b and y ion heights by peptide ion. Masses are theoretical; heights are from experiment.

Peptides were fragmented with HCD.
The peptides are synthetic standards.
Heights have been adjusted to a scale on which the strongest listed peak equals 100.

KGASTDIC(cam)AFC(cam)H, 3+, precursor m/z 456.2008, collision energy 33
156.077 (100%) <y1>
186.124 (1%) <b2>
257.161 (4%) <b3>
267.610 (2%) <y4^2>
316.107 (44%) <y2>
344.193 (4%) <b4>
347.625 (8%) <y5^2>
445.241 (5%) <b5>
463.176 (20%) <y3>
534.213 (24%) <y4>
560.267 (74%) <b6>
673.352 (16%) <b7>
694.244 (14%) <y5>

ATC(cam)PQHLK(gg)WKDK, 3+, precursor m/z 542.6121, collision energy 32
147.113 (19%) <y1>
173.092 (23%) <b2>
262.140 (10%) <y2>
390.235 (8%) <y3>
534.801 (10%) <y7^2>
576.314 (11%) <y4>
598.830 (7%) <y8^2>
647.357 (100%) <y9^2>
727.372 (61%) <y10^2>
777.896 (10%) <y11^2>
818.452 (14%) <y5>
931.536 (11%) <y6>
1068.595 (17%) <y7>

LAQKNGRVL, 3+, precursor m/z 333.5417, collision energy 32
132.102 (4%) <y1>
185.128 (3%) <b2>
231.170 (3%) <y2>
343.719 (11%) <y6^2>
387.271 (3%) <y3>
443.267 (4%) <y8^2>
444.293 (37%) <y4>
555.325 (2%) <b5>
558.336 (100%) <y5>
686.431 (72%) <y6>
814.489 (2%) <y7>

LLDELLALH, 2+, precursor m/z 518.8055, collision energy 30
156.077 (43%) <y1>
227.175 (41%) <b2>
269.161 (25%) <y2>
340.198 (28%) <y3>
342.202 (13%) <b3>
453.282 (27%) <y4>
462.263 (2%) <y8^2>
471.245 (22%) <b4>
566.366 (18%) <y5>
584.329 (3%) <b5>
695.409 (18%) <y6>
768.450 (3%) <b7>
810.436 (100%) <y7>
923.520 (23%) <y8>

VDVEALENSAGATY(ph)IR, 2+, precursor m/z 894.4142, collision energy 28
175.119 (18%) <y1>
215.103 (22%) <b2>
288.203 (16%) <y2>
314.171 (37%) <b3>
443.214 (26%) <b4>
514.251 (45%) <b5>
531.233 (20%) <y3>
627.335 (24%) <b6>
632.280 (33%) <y4>
637.792 (3%) <y11^2>
673.311 (2%) <y12^2>
703.317 (24%) <y5>
756.377 (13%) <b7>
760.339 (99%) <y6>
831.376 (68%) <y7>
870.420 (3%) <b8>
918.408 (64%) <y8>
957.452 (9%) <b9>
1032.451 (100%) <y9>
1161.494 (83%) <y10>
1274.578 (74%) <y11>
1345.615 (49%) <y12>
1474.657 (9%) <y13>

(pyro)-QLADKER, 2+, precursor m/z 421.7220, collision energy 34
175.119 (75%) <y1>
225.123 (18%) <b2>
274.145 (36%) <y4^2>
296.160 (8%) <b3>
304.162 (63%) <y2>
309.664 (71%) <y5^2>
366.206 (11%) <y6^2>
411.187 (3%) <b4>
432.257 (100%) <y3>
539.282 (3%) <b5>
547.283 (93%) <y4>
618.321 (93%) <y5>
668.325 (8%) <b6>

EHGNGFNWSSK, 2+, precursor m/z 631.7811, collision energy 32
147.113 (24%) <y1>
234.145 (44%) <y2>
267.109 (100%) <b2>
321.177 (47%) <y3>
324.130 (17%) <b3>
438.173 (5%) <b4>
470.220 (2%) <y8^2>
495.195 (3%) <b5>
507.256 (26%) <y4>
567.260 (66%) <y10^2>
621.299 (22%) <y5>
642.263 (8%) <b6>
756.306 (10%) <b7>
768.367 (9%) <y6>
825.389 (24%) <y7>
939.432 (19%) <y8>
942.385 (4%) <b8>
996.453 (94%) <y9>
1029.417 (2%) <b9>
1116.449 (2%) <b10>

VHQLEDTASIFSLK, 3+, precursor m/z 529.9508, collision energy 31
147.113 (11%) <y1>
237.135 (27%) <b2>
260.197 (11%) <y2>
304.164 (4%) <b5^2>
304.194 (2%) <y5^2>
347.229 (24%) <y3>
347.710 (1%) <y6^2>
361.677 (4%) <b6^2>
365.193 (31%) <b3>
383.229 (3%) <y7^2>
412.201 (16%) <b7^2>
447.719 (2%) <b8^2>
478.277 (24%) <b4>
491.235 (2%) <b9^2>
494.297 (66%) <y4>
607.320 (11%) <b5>
607.381 (18%) <y5>
694.413 (100%) <y6>
722.347 (28%) <b6>
765.451 (31%) <y7>
823.394 (14%) <b7>
866.498 (5%) <y8>
894.432 (5%) <b8>

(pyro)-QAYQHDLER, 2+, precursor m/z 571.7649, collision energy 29
175.119 (28%) <y1>
183.076 (2%) <b2>
304.162 (13%) <y2>
335.169 (39%) <y5^2>
346.140 (14%) <b3>
399.199 (13%) <y6^2>
417.246 (34%) <y3>
474.198 (5%) <b4>
480.730 (27%) <y7^2>
516.249 (3%) <y8^2>
532.273 (67%) <y4>
611.257 (19%) <b5>
669.331 (100%) <y5>
726.284 (22%) <b6>
797.390 (17%) <y6>
839.368 (8%) <b7>
960.453 (2%) <y7>
968.411 (14%) <b8>

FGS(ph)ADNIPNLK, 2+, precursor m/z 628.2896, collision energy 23
147.113 (6%) <y1>
205.097 (7%) <b2>
260.197 (3%) <y2>
372.096 (5%) <b3>
374.240 (3%) <y3>
471.293 (100%) <y4>
526.245 (1%) <y9^2>
554.755 (2%) <y10^2>
558.160 (5%) <b5>
584.377 (10%) <y5>
672.203 (3%) <b6>
698.420 (12%) <y6>
785.287 (23%) <b7>
813.446 (13%) <y7>
882.339 (1%) <b8>
884.484 (6%) <y8>
996.382 (2%) <b9>
1051.482 (5%) <y9>
1108.503 (5%) <y10>
1109.466 (4%) <b10>

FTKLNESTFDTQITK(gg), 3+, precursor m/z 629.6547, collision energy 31
249.123 (19%) <b2>
261.156 (77%) <y1>
352.701 (3%) <y5^2>
362.203 (100%) <y2>
367.198 (4%) <b6^2>
377.218 (5%) <b3>
475.287 (21%) <y3>
490.302 (7%) <b4>
592.285 (6%) <b10^2>
604.345 (12%) <b5>
642.309 (6%) <y10^2>
704.394 (9%) <y5>
733.388 (18%) <b6>
819.421 (16%) <y6>
820.420 (16%) <b7>
921.468 (13%) <b8>
966.489 (10%) <y7>
1067.537 (5%) <y8>
1068.536 (6%) <b9>
1183.563 (6%) <b10>

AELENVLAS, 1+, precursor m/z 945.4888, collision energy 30
201.087 (50%) <b2>
314.171 (53%) <b3>
443.214 (31%) <b4>
557.257 (45%) <b5>
656.325 (100%) <b6>
769.409 (27%) <b7>
840.446 (9%) <b8>

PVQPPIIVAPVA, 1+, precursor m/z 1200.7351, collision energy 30
197.128 (12%) <b2>
286.176 (16%) <y3>
325.187 (49%) <b3>
422.240 (20%) <b4>
632.377 (49%) <b6>
745.461 (55%) <b7>
844.529 (48%) <b8>
876.555 (100%) <y9>
915.566 (71%) <b9>